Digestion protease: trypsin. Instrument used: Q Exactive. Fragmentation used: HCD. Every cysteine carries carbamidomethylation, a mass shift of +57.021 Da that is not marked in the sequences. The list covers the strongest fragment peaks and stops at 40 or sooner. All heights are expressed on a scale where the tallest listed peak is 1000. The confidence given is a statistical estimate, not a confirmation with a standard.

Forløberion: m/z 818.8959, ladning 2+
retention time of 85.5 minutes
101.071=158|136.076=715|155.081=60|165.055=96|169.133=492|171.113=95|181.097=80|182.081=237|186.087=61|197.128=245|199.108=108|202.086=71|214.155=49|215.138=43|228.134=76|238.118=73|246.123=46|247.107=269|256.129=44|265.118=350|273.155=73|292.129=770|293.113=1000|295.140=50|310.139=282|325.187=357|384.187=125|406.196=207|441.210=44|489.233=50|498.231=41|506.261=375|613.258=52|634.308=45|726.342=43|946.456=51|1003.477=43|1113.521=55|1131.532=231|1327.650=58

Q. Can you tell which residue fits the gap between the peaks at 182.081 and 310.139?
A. Gap: 128.058 | Match: glutamine (Q) | Residue mass: 128.059

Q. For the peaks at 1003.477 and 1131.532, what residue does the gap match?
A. The gap comes to 128.055. The residue that fits is glutamine (Q), residue mass 128.059.

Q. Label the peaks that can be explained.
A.
182.081 → y1 +Y
310.139 → y2 +Q
506.261 → y4 +PV
293.113 → b2 +YE
406.196 → b3 +I
634.308 → b5 +LD
946.456 → b9
1003.477 → b10 +G
1131.532 → b11 +Q
1327.650 → b13 +PV
292.129 → y2-H2O
489.233 → y4-NH3
1113.521 → b11-H2O
265.118 → a2
155.081 → int. GP
169.133 → int. PV-CO
171.113 → int. PT-CO
181.097 → int. PT-H2O
186.087 → int. GQ
197.128 → int. PV
199.108 → int. PT
228.134 → int. VQ
238.118 → int. GPT-H2O
256.129 → int. GPT
325.187 → int. QPV
384.187 → int. PTGQ
101.071 → Q immonium
136.076 → Y immonium

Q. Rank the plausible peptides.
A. YEILDGGPTGQPVQY, 99%

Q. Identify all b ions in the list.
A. b2, b3, b5, b9, b10, b11 and b13.

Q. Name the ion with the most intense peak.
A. The ion observed at m/z 293.113 is b2. It represents the first 2 residues (YE), charge 1+.